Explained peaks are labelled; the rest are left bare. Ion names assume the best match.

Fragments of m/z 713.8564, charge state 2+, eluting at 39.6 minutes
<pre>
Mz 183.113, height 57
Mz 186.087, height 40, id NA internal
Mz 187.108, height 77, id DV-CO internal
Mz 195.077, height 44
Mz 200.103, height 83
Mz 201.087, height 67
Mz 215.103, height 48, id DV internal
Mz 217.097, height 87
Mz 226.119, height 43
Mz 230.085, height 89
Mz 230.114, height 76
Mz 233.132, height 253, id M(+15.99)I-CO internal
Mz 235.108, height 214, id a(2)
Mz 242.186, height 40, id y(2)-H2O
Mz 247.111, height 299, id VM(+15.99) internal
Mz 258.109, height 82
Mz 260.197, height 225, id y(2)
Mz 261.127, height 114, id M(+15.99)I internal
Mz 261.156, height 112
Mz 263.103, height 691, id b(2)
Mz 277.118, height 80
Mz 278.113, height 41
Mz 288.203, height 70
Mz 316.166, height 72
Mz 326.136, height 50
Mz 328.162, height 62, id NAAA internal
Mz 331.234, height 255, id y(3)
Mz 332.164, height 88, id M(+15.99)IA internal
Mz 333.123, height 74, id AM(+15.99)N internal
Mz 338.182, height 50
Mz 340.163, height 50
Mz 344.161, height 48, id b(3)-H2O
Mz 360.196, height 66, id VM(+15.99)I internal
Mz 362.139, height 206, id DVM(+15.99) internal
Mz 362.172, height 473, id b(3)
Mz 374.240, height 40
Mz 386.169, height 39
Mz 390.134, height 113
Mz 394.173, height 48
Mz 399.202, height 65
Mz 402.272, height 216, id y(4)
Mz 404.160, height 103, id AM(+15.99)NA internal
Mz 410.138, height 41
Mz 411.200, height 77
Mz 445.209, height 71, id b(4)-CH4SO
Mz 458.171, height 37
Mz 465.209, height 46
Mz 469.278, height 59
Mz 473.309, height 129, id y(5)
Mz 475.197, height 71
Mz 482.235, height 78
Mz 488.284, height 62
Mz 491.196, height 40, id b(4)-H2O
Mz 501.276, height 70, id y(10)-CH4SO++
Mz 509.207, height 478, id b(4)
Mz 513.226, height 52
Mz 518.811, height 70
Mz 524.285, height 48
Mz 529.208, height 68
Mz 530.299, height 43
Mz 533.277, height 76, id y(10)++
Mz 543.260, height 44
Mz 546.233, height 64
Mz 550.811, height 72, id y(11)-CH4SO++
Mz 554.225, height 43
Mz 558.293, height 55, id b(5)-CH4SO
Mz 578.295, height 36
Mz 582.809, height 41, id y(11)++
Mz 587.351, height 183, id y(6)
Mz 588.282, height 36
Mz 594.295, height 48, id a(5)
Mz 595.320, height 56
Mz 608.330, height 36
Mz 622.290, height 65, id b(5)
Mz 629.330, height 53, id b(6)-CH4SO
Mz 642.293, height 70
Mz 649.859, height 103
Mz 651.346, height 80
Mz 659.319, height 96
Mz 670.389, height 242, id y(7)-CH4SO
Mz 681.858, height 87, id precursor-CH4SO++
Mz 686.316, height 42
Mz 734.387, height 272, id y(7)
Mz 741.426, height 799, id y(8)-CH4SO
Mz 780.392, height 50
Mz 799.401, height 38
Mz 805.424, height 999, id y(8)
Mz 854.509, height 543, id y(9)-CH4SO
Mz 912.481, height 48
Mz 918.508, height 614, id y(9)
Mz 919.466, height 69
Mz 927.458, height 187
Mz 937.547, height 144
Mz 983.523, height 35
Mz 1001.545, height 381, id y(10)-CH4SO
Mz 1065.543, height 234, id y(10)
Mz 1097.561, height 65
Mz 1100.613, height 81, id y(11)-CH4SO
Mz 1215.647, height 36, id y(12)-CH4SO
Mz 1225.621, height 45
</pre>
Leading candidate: FDVM(+15.99)IAM(+15.99)NAAALK
ID confidence: very strong
Theoretical neutral mass: 1425.6996 Da
Mass error: -1.0 ppm
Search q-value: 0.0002
Source protein: Alpha oxoglutarate ferredoxin oxidoreductase, alpha subunit (CT0163, Q8KG07)
Residues: 88-100
Taxon: Chlorobaculum tepidum
Precursor neutral mass: 1425.698 Da
Order taken from the database: F1-D2, L12-K13
Likely interfering peptide: AGAEGIFEYNINK (2+), giving b(3) 200.103, y(2) 261.156, y(3) 374.240, b(5) 386.169, y(4) 488.284, y(5) 651.346, y(6) 780.392, y(7) 927.458, y(9) 1097.561

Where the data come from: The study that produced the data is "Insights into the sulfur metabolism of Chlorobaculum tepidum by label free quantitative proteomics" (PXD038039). Sample source (organism): Chlorobaculum tepidum TLS. The peptides result from digestion with trypsin. Fragmentation used: HCD.